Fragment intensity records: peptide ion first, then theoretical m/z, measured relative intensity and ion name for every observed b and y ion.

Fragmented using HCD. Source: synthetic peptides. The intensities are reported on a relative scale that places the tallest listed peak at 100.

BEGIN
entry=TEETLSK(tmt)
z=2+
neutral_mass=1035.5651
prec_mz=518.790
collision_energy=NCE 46
m/z,INTENSITY,assignment
463.308,100,y(2)
231.098,57,b(2)
376.276,41,y(1)
576.392,29,y(3)
677.440,15,y(4)
360.140,7,b(3)
806.482,7,y(5)
END

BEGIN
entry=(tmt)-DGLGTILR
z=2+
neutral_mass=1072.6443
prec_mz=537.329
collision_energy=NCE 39
m/z,INTENSITY,assignment
175.119,100,y(1)
673.372,98,b(5)
729.462,79,y(7)
786.456,54,b(6)
345.197,31,b(1)
515.303,31,b(3)
572.324,27,b(4)
899.540,19,b(7)
402.219,12,b(2)
559.356,11,y(5)
288.203,8,y(2)
672.440,4,y(6)
401.287,3,y(3)
502.335,3,y(4)
END

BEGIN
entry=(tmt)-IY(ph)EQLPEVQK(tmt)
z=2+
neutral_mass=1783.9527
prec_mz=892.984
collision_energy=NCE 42
m/z,INTENSITY,assignment
829.498,100,y(5)
843.385,89,b(4)
343.254,80,b(1)
376.276,79,y(1)
504.334,55,y(2)
715.327,53,b(3)
603.403,37,y(3)
956.469,34,b(5)
586.284,33,b(2)
942.582,13,y(6)
1182.565,8,b(7)
600.345,4,y(8)^2
1070.641,3,y(7)
1199.683,2,y(8)
1281.633,2,b(8)
END

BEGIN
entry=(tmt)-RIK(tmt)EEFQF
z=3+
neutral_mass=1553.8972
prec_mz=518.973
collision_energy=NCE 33
m/z,INTENSITY,assignment
695.416,100,b(7)^2
166.086,95,y(1)
557.853,90,b(5)^2
631.387,86,b(6)^2
493.332,48,b(4)^2
294.145,19,y(2)
193.639,14,b(1)^2
428.810,10,b(3)^2
END

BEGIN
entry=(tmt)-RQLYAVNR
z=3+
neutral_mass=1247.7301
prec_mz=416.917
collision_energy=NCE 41
m/z,INTENSITY,assignment
175.119,100,y(1)
459.267,79,y(4)
622.331,52,y(5)
395.742,44,b(4)^2
386.271,43,b(1)
388.230,32,y(3)
431.261,31,b(5)^2
193.639,25,b(1)^2
289.162,22,y(2)
257.669,19,b(2)^2
314.211,19,b(3)^2
735.415,16,y(6)
790.477,15,b(4)
861.514,13,b(5)
863.473,11,y(7)
627.414,6,b(3)
480.795,3,b(6)^2
514.330,3,b(2)
END

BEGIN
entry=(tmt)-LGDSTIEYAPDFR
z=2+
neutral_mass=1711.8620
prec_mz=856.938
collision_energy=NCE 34
m/z,INTENSITY,assignment
322.187,100,y(2)
515.303,26,b(3)
945.509,15,b(7)
175.119,9,y(1)
343.254,9,b(1)
1198.574,8,y(10)
1391.689,8,b(11)
703.382,7,b(5)
768.367,7,y(6)
816.466,7,b(6)
1108.572,7,b(8)
1179.609,7,b(9)
534.267,4,y(4)
602.335,4,b(4)
400.276,3,b(2)
605.304,3,y(5)
1370.622,3,y(12)
897.410,2,y(7)
1010.494,1,y(8)
1111.542,1,y(9)
END